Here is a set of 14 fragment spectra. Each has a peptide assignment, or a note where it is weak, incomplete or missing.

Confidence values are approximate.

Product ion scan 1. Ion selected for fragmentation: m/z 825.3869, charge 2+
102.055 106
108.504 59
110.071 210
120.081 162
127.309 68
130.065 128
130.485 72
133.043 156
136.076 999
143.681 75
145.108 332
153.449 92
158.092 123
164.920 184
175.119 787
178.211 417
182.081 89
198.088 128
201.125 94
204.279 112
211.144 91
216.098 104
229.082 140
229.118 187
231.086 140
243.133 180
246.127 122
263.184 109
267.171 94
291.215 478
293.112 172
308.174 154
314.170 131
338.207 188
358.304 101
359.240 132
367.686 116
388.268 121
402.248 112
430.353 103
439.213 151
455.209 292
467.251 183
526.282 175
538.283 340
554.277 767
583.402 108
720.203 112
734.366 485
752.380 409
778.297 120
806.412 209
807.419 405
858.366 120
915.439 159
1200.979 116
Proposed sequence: none found

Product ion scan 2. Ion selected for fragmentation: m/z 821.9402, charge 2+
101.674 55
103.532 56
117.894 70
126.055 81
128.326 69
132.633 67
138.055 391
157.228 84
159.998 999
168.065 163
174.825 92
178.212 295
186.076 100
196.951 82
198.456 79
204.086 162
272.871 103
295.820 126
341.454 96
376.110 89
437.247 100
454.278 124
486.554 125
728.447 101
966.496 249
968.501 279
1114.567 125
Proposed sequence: none found

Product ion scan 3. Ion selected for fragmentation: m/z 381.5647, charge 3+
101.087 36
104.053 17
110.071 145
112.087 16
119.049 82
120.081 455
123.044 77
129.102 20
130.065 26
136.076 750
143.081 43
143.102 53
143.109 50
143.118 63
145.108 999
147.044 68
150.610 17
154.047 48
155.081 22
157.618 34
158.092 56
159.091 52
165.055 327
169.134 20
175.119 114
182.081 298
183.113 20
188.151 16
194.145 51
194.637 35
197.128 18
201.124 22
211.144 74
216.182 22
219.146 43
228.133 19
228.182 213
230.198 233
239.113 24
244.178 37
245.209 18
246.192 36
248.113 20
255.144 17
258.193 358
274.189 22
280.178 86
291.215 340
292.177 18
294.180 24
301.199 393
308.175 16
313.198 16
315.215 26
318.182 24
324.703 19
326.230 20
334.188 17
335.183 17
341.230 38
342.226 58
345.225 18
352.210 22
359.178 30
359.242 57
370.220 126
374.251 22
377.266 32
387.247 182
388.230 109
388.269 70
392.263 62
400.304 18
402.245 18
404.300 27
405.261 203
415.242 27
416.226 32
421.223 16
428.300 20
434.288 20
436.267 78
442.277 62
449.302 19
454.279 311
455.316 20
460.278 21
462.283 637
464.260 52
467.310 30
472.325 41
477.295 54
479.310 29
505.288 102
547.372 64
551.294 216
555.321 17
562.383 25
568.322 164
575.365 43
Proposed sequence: [iTRAQ4plex]-IFGINK[iTRAQ4plex]Y 0.40; or [iTRAQ4plex]-LFGINK[iTRAQ4plex]Y 0.40
Explained peaks, assuming the first: 182.081: y(1) +Y, 454.279: y(2) +K[iTRAQ4plex], 568.322: y(3) +N, 258.193: b(1) +[iTRAQ4plex]-I, 405.261: b(2) +F, 462.283: b(3) +G, 575.365: b(4) +I, 436.267: y(2)-H2O, 551.294: y(3)-NH3, 387.247: b(2)-H2O, 230.198: a(1), 377.266: a(2), 434.288: a(3), 547.372: a(4), 228.133: int IN, 318.182: int FGI, 120.081: immonium F, 136.076: immonium Y, 145.108: whole tag

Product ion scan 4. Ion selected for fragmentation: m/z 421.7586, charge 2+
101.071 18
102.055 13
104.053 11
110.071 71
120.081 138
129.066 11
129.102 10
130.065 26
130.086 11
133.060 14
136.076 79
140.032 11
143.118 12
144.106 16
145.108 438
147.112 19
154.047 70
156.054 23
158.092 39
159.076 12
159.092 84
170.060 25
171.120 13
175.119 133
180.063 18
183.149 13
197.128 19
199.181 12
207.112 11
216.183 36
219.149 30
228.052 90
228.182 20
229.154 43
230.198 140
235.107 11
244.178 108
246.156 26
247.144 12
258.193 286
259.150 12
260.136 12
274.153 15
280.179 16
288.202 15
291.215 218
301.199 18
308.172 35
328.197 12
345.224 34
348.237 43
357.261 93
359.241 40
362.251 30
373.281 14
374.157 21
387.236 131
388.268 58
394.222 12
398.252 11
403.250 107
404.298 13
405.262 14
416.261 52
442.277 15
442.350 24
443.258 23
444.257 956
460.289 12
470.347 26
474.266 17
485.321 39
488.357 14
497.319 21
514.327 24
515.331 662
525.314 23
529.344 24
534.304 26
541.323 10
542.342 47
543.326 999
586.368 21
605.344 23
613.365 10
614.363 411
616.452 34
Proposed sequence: not identified

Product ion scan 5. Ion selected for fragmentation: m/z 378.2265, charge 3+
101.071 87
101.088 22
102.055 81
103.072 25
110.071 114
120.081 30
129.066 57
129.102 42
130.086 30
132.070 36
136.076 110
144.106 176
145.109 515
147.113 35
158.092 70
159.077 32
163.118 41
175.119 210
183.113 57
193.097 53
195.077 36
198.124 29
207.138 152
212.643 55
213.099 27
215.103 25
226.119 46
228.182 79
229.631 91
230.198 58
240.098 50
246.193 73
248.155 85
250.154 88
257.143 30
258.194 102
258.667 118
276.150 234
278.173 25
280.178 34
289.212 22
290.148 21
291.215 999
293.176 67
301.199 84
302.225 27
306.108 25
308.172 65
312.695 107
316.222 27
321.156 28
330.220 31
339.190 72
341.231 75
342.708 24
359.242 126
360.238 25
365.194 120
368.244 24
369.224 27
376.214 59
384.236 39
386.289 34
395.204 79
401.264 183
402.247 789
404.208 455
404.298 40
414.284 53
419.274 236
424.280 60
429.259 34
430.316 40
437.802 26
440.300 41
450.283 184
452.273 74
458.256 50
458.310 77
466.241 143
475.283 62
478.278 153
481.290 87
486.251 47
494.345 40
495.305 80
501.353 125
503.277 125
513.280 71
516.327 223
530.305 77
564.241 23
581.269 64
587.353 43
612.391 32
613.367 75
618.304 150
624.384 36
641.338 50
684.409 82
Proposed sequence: [iTRAQ4plex]-MPEINIK[iTRAQ4plex] 0.30
Explained peaks: 291.215: y(1) +K[iTRAQ4plex], 404.298: y(2) +I, 316.222: y(4)^2 +IN, 429.259: y(6)^2 +PE, 276.150: b(1) +[iTRAQ4plex]-M, 386.289: y(2)-H2O, 248.155: a(1), 102.055: immonium E, 145.109: whole tag

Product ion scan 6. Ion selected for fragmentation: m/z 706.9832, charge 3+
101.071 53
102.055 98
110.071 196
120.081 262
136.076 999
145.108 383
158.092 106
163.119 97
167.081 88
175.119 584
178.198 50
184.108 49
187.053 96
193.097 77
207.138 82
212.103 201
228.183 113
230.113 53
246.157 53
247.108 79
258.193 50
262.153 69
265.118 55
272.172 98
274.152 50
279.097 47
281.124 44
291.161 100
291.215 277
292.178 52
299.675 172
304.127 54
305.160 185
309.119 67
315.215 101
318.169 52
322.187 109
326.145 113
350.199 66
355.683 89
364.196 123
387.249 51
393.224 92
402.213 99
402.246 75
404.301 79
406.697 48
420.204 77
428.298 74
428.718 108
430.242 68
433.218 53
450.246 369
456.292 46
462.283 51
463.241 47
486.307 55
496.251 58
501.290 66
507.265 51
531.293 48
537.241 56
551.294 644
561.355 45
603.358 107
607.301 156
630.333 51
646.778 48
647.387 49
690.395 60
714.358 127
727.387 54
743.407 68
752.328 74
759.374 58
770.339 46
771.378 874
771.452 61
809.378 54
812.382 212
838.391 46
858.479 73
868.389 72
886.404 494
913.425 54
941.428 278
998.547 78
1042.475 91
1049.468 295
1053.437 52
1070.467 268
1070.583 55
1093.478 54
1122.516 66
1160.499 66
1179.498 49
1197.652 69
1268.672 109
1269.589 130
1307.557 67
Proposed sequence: unidentified

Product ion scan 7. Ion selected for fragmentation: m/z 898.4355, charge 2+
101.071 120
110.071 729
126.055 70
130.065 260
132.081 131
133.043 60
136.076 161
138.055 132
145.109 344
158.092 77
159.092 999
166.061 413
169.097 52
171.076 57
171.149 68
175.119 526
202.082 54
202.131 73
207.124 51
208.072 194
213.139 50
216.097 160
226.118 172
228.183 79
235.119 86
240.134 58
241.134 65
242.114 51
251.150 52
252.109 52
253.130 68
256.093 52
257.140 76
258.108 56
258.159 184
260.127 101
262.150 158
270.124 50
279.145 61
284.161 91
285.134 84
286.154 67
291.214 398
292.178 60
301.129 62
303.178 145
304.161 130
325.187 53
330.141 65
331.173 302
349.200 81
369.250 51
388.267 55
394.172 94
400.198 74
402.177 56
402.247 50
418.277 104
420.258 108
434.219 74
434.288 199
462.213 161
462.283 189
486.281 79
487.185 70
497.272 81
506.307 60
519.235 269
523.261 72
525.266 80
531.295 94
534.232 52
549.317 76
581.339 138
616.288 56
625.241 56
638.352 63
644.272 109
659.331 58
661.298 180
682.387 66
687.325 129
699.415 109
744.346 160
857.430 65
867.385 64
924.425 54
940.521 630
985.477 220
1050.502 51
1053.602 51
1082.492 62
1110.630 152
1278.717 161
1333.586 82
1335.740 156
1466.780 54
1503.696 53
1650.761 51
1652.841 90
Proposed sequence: no confident match

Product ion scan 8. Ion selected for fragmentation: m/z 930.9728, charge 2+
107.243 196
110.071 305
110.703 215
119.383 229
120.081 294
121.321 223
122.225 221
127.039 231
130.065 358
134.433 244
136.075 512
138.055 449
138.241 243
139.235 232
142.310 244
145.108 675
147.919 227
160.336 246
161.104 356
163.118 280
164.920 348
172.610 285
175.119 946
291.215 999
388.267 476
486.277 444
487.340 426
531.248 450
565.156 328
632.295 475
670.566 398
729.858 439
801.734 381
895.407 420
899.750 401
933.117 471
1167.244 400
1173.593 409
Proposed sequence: unassigned

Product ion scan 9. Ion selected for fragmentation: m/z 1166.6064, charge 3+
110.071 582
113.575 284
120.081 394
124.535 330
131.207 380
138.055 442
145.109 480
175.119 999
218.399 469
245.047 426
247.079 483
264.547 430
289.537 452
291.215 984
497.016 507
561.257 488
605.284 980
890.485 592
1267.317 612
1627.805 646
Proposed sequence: unknown

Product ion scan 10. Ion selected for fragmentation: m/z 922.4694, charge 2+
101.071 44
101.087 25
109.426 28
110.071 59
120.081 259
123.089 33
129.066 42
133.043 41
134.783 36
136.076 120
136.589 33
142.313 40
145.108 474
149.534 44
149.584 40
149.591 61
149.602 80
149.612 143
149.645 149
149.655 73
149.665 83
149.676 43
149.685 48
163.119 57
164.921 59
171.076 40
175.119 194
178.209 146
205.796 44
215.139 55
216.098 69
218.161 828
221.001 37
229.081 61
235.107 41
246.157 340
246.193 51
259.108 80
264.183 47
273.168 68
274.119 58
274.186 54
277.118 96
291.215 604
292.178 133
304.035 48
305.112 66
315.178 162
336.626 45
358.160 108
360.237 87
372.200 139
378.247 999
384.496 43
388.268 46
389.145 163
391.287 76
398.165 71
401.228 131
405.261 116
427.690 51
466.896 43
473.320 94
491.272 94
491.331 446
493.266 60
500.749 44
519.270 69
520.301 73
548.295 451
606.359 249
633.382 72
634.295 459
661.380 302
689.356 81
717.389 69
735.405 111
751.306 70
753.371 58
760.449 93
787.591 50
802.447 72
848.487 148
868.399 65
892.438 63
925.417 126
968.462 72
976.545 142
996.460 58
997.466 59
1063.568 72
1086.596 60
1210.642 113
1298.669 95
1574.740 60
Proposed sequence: no reliable match

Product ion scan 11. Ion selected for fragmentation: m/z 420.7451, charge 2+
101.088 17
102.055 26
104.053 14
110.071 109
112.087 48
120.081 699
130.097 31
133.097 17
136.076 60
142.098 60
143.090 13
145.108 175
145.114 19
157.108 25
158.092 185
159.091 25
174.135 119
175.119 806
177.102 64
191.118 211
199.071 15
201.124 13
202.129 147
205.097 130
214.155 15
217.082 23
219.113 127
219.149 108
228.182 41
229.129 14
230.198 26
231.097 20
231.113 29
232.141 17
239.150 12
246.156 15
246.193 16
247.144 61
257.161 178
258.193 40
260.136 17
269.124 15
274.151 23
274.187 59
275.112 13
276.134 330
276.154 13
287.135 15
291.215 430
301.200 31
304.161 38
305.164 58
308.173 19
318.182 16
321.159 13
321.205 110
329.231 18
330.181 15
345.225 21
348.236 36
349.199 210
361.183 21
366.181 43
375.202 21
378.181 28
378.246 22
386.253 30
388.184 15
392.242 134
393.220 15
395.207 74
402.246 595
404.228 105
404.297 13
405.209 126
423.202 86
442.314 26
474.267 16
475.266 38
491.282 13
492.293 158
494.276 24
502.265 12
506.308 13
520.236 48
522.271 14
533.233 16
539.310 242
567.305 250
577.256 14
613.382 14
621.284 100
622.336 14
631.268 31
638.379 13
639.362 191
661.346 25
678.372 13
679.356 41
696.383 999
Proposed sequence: no reliable match

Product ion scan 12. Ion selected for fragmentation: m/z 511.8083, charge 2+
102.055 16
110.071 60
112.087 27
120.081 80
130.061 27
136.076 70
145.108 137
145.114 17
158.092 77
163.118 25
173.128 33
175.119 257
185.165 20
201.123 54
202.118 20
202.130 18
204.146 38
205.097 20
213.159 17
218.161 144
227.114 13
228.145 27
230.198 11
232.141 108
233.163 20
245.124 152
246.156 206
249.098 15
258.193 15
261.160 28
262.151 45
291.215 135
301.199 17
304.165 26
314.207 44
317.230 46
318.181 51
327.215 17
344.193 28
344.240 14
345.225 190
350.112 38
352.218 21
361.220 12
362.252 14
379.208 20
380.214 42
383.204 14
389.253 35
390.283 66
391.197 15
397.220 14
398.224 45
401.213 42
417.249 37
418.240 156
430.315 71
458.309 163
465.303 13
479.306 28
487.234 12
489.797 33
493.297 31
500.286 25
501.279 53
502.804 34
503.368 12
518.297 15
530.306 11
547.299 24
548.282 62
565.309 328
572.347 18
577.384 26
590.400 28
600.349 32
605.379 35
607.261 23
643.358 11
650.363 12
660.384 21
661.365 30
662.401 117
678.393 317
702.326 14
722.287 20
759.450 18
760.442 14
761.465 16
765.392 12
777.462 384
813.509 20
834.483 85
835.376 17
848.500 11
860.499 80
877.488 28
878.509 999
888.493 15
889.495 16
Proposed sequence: [iTRAQ4plex]-SLLYGGLR 0.30
Explained peaks: 175.119: y(1) +R, 565.309: y(5), 232.141: b(1) +[iTRAQ4plex]-S, 345.225: b(2) +L, 458.309: b(3) +L, 678.393: b(5) +YG, 848.500: b(7) +GL, 158.092: y(1)-NH3, 548.282: y(5)-NH3, 661.365: y(6)-NH3, 327.215: b(2)-H2O, 660.384: b(5)-H2O, 204.146: a(1), 317.230: a(2), 430.315: a(3), 502.804: prec-H2O^2, 391.197: int LYGG, 112.087: immonium R-NH3, 136.076: immonium Y, 145.108: whole tag

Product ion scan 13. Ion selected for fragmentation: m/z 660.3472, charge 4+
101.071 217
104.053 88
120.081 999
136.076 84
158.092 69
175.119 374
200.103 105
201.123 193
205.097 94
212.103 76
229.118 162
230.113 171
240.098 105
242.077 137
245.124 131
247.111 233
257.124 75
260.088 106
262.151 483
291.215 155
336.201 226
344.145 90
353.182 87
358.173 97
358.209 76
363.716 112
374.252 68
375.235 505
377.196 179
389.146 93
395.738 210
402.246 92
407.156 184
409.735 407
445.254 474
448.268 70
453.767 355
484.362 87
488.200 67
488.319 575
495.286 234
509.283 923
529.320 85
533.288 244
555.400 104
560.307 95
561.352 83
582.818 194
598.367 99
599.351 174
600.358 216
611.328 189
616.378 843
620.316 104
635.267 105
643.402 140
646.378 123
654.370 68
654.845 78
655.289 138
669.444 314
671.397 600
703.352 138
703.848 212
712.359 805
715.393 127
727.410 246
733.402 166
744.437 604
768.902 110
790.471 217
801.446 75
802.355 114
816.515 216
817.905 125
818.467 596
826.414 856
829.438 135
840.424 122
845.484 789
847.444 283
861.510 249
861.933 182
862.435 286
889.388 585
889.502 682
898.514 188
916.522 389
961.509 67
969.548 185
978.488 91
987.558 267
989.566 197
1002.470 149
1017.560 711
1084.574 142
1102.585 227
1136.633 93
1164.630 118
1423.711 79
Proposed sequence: [iTRAQ4plex]-TLPVAQAYQDNLYRQLSRDSR 0.25
Explained peaks: 175.119: y(1) +R, 262.151: y(2) +S, 533.288: y(4) +RD, 620.316: y(5) +S, 733.402: y(6) +L, 1017.560: y(8) +RQ, 509.283: y(8)^2, 158.092: y(1)-NH3, 245.124: y(2)-NH3, 715.393: y(6)-H2O, 101.071: immonium Q, 136.076: immonium Y

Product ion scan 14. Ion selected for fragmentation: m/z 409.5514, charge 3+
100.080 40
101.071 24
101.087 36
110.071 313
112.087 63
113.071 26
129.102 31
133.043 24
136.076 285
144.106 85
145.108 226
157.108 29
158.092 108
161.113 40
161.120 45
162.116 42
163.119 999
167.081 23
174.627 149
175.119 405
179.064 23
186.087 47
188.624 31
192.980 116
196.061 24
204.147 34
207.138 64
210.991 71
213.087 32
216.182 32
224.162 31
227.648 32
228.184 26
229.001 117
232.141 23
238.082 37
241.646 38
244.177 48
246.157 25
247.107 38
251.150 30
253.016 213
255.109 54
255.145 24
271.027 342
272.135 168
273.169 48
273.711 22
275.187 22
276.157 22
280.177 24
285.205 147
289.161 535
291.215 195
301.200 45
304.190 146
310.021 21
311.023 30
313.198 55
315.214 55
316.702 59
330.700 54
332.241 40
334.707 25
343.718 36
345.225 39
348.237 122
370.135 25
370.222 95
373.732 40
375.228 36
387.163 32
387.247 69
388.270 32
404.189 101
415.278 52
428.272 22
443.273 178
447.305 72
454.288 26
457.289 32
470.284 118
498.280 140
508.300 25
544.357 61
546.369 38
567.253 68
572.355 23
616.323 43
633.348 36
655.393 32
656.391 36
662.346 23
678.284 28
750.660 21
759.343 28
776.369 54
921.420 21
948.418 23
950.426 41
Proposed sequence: unassigned

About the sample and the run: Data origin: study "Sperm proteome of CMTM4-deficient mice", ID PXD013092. Sample origin: Mus musculus. The sample: material: sperm; itraq mix: Cmtm4 knockout and wild type. Protein cleavage by trypsin. Acquisition was done on Q Exactive.